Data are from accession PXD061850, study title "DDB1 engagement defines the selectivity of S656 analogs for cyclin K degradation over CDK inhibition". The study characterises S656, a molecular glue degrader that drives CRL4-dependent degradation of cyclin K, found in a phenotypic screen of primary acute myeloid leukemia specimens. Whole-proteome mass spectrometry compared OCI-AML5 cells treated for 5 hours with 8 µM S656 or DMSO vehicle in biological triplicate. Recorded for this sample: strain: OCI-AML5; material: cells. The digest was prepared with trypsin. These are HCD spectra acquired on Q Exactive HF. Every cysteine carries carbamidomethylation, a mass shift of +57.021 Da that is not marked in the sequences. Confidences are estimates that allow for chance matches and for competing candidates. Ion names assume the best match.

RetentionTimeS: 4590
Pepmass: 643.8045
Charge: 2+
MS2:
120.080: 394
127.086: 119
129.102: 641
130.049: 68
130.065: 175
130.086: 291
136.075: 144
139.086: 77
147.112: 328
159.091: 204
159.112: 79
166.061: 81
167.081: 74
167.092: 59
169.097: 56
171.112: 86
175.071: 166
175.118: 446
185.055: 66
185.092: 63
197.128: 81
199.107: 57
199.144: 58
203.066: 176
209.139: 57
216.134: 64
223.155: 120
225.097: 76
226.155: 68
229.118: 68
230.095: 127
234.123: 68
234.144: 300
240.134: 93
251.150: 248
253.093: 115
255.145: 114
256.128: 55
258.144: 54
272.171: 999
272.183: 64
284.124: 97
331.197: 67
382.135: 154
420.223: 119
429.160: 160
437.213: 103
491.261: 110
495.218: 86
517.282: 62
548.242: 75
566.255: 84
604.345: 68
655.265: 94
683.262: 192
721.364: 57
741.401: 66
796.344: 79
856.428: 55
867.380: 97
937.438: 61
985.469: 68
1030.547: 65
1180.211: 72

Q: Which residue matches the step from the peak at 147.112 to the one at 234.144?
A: The distance between the peaks is 87.032, which fits the residue mass of serine (S), 87.032.

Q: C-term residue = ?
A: That is lysine (K).

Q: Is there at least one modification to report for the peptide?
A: No, none.

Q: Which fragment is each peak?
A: 147.112: y1+, 234.144: y2+, 420.223: y3+, 491.261: y4+, 604.345: y5+, 741.401: y6+, 856.428: y7+, 985.469: y8+, 203.066: b2+, 683.262: b6+, 796.344: b7+, 867.380: b8+, 129.102: y1-H2O+, 130.086: y1-NH3+, 216.134: y2-H2O+, 185.055: b2-H2O+, 284.124: b3-H2O+, 175.071: a2+, 655.265: a6+, 382.135: internal EDH, 437.213: internal DHLA, 495.218: internal EDHL, 159.091: imm W

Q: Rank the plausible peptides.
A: DSVEDHLAWSK
Match probability: 0.99

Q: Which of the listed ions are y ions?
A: y1, y2, y3, y4, y5, y6, y7 and y8.

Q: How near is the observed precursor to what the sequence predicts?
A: Theoretical m/z = 643.8042, thus error = +0.4 ppm.